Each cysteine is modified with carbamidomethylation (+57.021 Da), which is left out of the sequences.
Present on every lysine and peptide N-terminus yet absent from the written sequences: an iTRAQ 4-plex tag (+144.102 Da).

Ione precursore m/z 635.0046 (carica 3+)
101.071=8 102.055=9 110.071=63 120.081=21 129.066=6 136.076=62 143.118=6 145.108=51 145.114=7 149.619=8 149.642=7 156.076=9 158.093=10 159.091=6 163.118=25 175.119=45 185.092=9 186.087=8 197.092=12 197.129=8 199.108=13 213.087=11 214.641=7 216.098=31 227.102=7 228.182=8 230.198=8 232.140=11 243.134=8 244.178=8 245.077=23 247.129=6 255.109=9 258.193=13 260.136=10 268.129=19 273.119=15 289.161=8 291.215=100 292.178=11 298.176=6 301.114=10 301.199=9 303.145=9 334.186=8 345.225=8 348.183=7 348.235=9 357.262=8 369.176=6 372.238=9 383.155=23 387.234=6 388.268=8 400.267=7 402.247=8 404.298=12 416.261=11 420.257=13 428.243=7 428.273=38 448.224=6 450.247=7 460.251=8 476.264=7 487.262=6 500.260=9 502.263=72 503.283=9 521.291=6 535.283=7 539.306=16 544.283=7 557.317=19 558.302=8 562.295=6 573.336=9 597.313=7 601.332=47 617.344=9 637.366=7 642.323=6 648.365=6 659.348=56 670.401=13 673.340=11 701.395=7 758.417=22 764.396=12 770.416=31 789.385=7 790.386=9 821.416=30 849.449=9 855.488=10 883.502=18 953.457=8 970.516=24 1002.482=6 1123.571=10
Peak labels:
291.215	y1 +K
428.273	y2 +H
214.641	y2++
557.317	y3 +E
670.401	y4 +I
855.488	y6 +GQ
428.243	y6++
258.193	b1 +I
387.234	b2 +E
502.263	b3 +D
601.332	b4 +V
764.396	b5 +Y
821.416	b6 +G
539.306	y3-H2O
476.264	y7-H2O++
230.198	a1
573.336	a4
101.071	Imm-Q
102.055	Imm-E
110.071	Imm-H
136.076	Imm-Y
145.108	whole tag
Assignment: IEDVYGLNGQIEHK
Certainty: 0.90
Molecular formula: C79[13C]6H135N21[15N]2O26; Precursor error: -9.0 ppm; Intensity explained: 41%; Bonds covered: 11 of 13; Protein match: Lipid droplet-associated hydrolase (Ldah, Q8BVA5); Organism: Mus musculus; Residues the ladder does not order: L7-N8, G9-Q10

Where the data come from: Sample source (organism): Mus musculus. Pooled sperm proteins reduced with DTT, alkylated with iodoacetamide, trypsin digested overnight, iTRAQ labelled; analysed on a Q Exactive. The sample: material: sperm; itraq mix: Cmtm4 knockout and wild type. For digestion, trypsin was used. Instrument: Q Exactive.